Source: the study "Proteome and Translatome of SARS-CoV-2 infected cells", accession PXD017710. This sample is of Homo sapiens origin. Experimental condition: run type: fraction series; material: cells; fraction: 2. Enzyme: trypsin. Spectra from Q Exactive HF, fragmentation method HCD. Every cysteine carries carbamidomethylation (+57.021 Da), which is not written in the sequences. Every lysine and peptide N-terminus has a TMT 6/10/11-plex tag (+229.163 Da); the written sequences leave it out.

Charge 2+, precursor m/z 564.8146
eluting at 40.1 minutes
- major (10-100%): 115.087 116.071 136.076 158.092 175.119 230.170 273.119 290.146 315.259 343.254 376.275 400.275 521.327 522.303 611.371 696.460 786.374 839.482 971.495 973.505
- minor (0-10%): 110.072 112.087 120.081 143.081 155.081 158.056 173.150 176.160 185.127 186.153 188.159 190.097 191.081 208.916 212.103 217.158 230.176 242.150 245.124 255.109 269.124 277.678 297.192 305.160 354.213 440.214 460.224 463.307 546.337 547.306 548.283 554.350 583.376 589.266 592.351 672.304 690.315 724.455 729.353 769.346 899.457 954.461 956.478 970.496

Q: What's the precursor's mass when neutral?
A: 1127.615 Da, which is the difference m/z − 1.00728 multiplied by 2.

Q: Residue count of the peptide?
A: 9 residues.

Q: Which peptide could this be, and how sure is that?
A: LGPGGLDDR - 99%

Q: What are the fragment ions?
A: 112.087 imm. R-NH3; 155.081 int(GP); 158.092 y1-NH3; 175.119 y1; 212.103 int(GPG); 230.170 whole tag; 269.124 int(GPGG); 273.119 y2-NH3; 290.146 y2; 315.259 a1; 343.254 b1; 400.275 b2; 440.214 int(PGGLD); 554.350 b4; 583.376 a5; 611.371 b5; 696.460 a6; 724.455 b6; 729.353 y7; 769.346 y8-NH3; 786.374 y8; 839.482 b7

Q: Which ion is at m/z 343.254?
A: m/z 343.254, ion b1, the first residue (L), charge 1+.

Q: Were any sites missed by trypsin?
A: Missed sites: 0.